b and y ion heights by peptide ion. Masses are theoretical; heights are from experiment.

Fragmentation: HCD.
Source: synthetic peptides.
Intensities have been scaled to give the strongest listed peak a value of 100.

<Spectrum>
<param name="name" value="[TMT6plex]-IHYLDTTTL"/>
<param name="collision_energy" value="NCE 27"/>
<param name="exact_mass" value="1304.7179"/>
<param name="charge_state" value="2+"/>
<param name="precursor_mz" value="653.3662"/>
<mz>233.1496 334.1973 343.2543 378.7339 435.2449 436.2474 480.3132 486.7712 537.2951 550.2719 587.8189 643.3765 663.3560 756.4606 871.4875 972.5352 1073.5829</mz>
<intensity>82 15 10 21 5 100 36 92 52 3 25 30 2 31 33 20 16</intensity>
<ion>"y_2" "y_3" "b_1" "b_4²⁺" "y_4" "b_5²⁺" "b_2" "b_6²⁺" "b_7²⁺" "y_5" "b_8²⁺" "b_3" "y_6" "b_4" "b_5" "b_6" "b_7"</ion>
</Spectrum>

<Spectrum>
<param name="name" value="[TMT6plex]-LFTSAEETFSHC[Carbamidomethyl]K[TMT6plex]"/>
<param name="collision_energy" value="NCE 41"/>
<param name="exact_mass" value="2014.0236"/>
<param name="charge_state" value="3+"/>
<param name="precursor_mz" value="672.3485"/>
<mz>337.1863 343.2543 376.2757 380.7023 454.2365 490.3227 536.3064 591.3704 673.3653 678.4024 749.4395 760.3973 878.4821 907.4658 1007.5247 1008.5134 1108.5724</mz>
<intensity>20 54 100 6 4 19 94 13 22 34 36 24 41 8 23 14 11</intensity>
<ion>"y_3²⁺" "b_1" "y_1" "y_4²⁺" "y_5²⁺" "b_2" "y_2" "b_3" "y_3" "b_4" "b_5" "y_4" "b_6" "y_5" "b_7" "y_6" "b_8"</ion>
</Spectrum>

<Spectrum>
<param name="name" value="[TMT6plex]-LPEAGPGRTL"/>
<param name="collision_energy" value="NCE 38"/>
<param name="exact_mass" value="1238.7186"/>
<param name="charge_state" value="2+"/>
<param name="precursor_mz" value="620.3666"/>
<mz>132.1019 233.1496 343.2543 389.2507 440.3070 449.2431 504.2954 543.3250 554.8193 569.3496 600.3464 640.3867 671.3835 697.4082 800.4261 851.4824 897.4789</mz>
<intensity>1 6 100 1 1 4 14 4 3 17 6 8 23 13 3 2 58</intensity>
<ion>"y_1" "y_2" "b_1" "y_3" "b_2" "y_9²⁺" "b_8²⁺" "y_5" "b_9²⁺" "b_3" "y_6" "b_4" "y_7" "b_5" "y_8" "b_7" "y_9"</ion>
</Spectrum>

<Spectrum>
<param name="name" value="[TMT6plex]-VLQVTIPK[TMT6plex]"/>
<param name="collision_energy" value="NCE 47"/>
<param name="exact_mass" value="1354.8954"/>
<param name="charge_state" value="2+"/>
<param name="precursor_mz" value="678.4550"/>
<mz>329.2386 376.2757 442.3227 473.3285 570.3813 586.4125 669.4497 687.4603 770.4974 883.5814</mz>
<intensity>62 20 35 100 46 5 18 4 15 1</intensity>
<ion>"b_1" "y_1" "b_2" "y_2" "b_3" "y_3" "b_4" "y_4" "b_5" "b_6"</ion>
</Spectrum>

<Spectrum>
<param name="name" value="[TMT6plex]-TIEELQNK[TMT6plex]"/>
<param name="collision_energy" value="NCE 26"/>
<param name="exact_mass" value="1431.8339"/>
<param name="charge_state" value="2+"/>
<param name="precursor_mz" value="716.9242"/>
<mz>331.2179 376.2757 444.3019 490.3187 573.3445 618.3773 702.3871 731.4613 815.4712 860.5039 943.5298 989.5465 1057.5728 1102.6306</mz>
<intensity>72 41 57 63 71 53 100 65 49 59 39 61 24 60</intensity>
<ion>"b_1" "y_1" "b_2" "y_2" "b_3" "y_3" "b_4" "y_4" "b_5" "y_5" "b_6" "y_6" "b_7" "y_7"</ion>
</Spectrum>

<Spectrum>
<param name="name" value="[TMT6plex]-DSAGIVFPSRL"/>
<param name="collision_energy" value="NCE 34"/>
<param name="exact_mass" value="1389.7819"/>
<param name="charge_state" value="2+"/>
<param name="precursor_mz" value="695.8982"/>
<mz>132.1019 288.2030 345.1971 375.2350 432.2292 472.2878 503.2663 560.2878 619.3562 630.3509 673.3718 718.4246 772.4402 831.5087 888.5302 919.5087 959.5673 1046.5994 1103.5934</mz>
<intensity>1 10 92 4 33 35 23 60 20 49 100 16 78 4 13 37 10 37 4</intensity>
<ion>"y_1" "y_2" "b_1" "y_3" "b_2" "y_4" "b_3" "b_4" "y_5" "b_10²⁺" "b_5" "y_6" "b_6" "y_7" "y_8" "b_7" "y_9" "y_10" "b_9"</ion>
</Spectrum>

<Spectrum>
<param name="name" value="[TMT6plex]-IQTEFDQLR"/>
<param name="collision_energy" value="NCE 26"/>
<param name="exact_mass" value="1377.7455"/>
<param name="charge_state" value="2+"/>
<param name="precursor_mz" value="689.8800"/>
<mz>175.1190 288.2030 343.2543 416.2616 471.3128 531.2885 572.3605 678.3569 701.4031 807.3995 848.4716 908.4472 963.4985 1036.5059 1091.5570 1204.6411</mz>
<intensity>31 4 36 100 16 2 6 20 35 4 12 16 97 40 28 16</intensity>
<ion>"y_1" "y_2" "b_1" "y_3" "b_2" "y_4" "b_3" "y_5" "b_4" "y_6" "b_5" "y_7" "b_6" "y_8" "b_7" "b_8"</ion>
</Spectrum>

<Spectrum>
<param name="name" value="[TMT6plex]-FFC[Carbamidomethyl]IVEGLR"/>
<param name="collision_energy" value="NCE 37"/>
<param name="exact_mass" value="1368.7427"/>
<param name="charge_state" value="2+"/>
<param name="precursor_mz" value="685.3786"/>
<mz>175.1190 288.2030 345.2245 377.2386 474.2671 524.3070 573.3355 684.3377 797.4218 846.4502 896.4902 993.5186 1025.5327 1082.5542 1195.6383</mz>
<intensity>88 5 100 57 10 27 14 73 79 29 48 56 40 38 15</intensity>
<ion>"y_1" "y_2" "y_3" "b_1" "y_4" "b_2" "y_5" "b_3" "b_4" "y_7" "b_5" "y_8" "b_6" "b_7" "b_8"</ion>
</Spectrum>